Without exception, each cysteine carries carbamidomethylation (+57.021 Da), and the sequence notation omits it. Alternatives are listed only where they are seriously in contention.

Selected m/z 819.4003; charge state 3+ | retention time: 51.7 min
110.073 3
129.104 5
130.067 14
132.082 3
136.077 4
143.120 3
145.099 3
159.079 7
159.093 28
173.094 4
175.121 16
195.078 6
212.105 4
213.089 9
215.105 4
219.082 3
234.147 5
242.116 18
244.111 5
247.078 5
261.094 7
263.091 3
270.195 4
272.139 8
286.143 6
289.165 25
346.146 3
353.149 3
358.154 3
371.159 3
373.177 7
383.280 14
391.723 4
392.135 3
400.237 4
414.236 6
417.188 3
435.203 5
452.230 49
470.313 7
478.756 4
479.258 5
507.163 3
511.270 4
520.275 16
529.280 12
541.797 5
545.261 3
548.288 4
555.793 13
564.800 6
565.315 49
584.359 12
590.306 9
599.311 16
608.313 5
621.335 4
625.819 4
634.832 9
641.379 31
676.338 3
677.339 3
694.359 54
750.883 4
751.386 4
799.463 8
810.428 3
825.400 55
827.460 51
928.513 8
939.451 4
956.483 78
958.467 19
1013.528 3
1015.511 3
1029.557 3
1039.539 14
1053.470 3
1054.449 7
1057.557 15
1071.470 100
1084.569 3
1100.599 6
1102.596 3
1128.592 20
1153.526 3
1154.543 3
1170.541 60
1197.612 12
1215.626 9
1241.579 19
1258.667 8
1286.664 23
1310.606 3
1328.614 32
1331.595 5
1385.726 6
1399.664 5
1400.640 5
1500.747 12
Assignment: RLLSNGWETASAVDMMELYNR, probability 99%
PTMs: none | Calculated mass: 2455.1624 Da | Protein: Leucine carboxyl methyltransferase 1 (LCMT1, Q9UIC8) | Precursor neutral mass: 2455.179 Da | Order not shown by the fragments: R1-L2
Annotation: 136.077 [Imm-Y] | 145.099 [int(TA-28)] | 159.079 [int(AS)] | 159.093 [Imm-W] | 173.094 [int(TA)] | 175.121 [y1] | 215.105 [int(VD)] | 219.082 [int(DM-28)] | 244.111 [int(GW)] | 247.078 [int(DM)] | 261.094 [int(ME)] | 263.091 [int(MM)] | 270.195 [b2] | 272.139 [y2-17] | 286.143 [int(AVD)] | 289.165 [y2] | 346.146 [int(VDM)] | 358.154 [int(NGW)] | 373.177 [int(SAVD)] | 383.280 [b3] | 392.135 [int(MME)] | 414.236 [b7^2] | 417.188 [int(AVDM)] | 435.203 [y3-17] | 452.230 [y3] | 470.313 [b4] | 478.756 [b8^2] | 479.258 [b8^2 isotope] | 507.163 [int(DMME)] | 520.275 [b9-18^2] | 529.280 [b9^2] | 548.288 [y4-17] | 555.793 [b10-18^2] | 564.800 [b10^2] | 565.315 [y4] | 584.359 [b5] | 599.311 [b11-18^2] | 608.313 [b11^2] | 634.832 [b12-18^2] | 641.379 [b6] | 694.359 [y5] | 750.883 [b14^2] | 751.386 [b14^2 isotope] | 799.463 [a7] | 810.428 [b7-17] | 825.400 [y6] | 827.460 [b7] | 1029.557 [a9] | 1039.539 [b9-18] | 1054.449 [y8-17] | 1057.557 [b9] | 1071.470 [y8] | 1100.599 [a10] | 1128.592 [b10] | 1170.541 [y9] | 1197.612 [b11-18] | 1215.626 [b11] | 1241.579 [y10] | 1258.667 [a12] | 1286.664 [b12] | 1310.606 [y11-18] | 1328.614 [y11] | 1385.726 [b13] | 1500.747 [b14]

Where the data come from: The analysed material came from Homo sapiens. The fragments were produced by HCD.